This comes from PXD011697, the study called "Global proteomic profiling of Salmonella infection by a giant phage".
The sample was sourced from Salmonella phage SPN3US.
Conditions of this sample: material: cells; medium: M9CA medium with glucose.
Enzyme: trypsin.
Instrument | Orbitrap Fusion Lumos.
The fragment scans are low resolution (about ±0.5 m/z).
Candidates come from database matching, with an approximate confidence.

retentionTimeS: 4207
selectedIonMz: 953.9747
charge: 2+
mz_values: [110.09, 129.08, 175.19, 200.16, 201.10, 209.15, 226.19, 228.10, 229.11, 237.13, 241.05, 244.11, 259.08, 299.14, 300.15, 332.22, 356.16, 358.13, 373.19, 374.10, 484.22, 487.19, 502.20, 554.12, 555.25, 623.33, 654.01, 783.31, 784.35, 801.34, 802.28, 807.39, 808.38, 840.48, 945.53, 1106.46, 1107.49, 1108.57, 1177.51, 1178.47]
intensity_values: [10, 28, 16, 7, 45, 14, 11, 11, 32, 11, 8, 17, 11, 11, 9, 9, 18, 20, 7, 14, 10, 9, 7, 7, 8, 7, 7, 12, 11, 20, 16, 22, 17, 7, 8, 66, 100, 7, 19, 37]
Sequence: DIEEDKAPSDLASTFLR
Reliability: confident
Runners-up: n/a
PTMs: none
Calculated mass: 1905.9320 Da
Mass error: +1.5 ppm
Explained intensity: 39%
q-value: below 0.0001
Neutral mass: 1905.935 Da
Stretches of unproven order: D1-I2, D5-K6, P8-D10, L11-A12, S13-L16
Ions assigned:
y1 175.19
a2 201.10
b2 229.11
b3 358.13
b4 487.19
y10++ 554.12
y5 623.33
b7-H2O 783.31
b7 801.34
y7 807.39
y10 1106.46
y11 1177.51